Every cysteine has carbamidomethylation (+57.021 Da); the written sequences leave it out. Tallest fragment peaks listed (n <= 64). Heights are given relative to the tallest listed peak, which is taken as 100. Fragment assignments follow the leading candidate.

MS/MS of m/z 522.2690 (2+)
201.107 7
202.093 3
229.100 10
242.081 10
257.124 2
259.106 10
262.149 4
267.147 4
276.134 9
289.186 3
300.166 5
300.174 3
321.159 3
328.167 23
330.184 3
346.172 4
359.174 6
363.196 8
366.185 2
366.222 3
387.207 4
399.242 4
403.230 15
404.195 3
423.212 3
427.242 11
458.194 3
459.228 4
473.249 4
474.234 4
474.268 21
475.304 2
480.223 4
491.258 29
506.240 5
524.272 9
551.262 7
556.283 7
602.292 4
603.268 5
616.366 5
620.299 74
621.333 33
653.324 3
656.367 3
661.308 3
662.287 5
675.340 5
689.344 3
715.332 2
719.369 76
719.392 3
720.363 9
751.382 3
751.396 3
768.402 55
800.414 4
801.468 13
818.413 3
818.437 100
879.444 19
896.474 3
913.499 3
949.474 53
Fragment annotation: 289.19 y(3) +AAK, 403.23 y(4) +N, 474.27 y(5) +A, 621.33 y(6) +F, 768.40 y(7) +F, 896.47 y(8) +Q, 276.13 b(2) +FQ, 751.38 y(7)-NH3, 879.44 y(8)-NH3, 259.11 b(2)-NH3, 257.12 int ANA, 404.20 int FANA, 480.22 int FFAN
ID: FQFFANAAK, 99%
Theoretical neutral mass: 1042.5236 Da; Error: -0.2 ppm; Explained intensity: 24%; Backbone bonds with an ion: 6 of 8; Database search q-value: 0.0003; Protein: Acetyl esterase (CCNA_00810, A0A0H3C6L6); Location: 74-82; Organism: Caulobacter vibrioides; Residues whose order the peaks leave open: A7-K9

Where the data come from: Organism of origin: Caulobacter vibrioides NA1000. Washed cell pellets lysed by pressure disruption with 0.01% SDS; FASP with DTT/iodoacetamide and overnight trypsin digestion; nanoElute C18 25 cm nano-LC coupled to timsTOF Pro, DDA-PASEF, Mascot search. Experimental condition: strain: NA1000; material: whole cells. The peptides come from proteins digested with trypsin. Spectra from timsTOF Pro.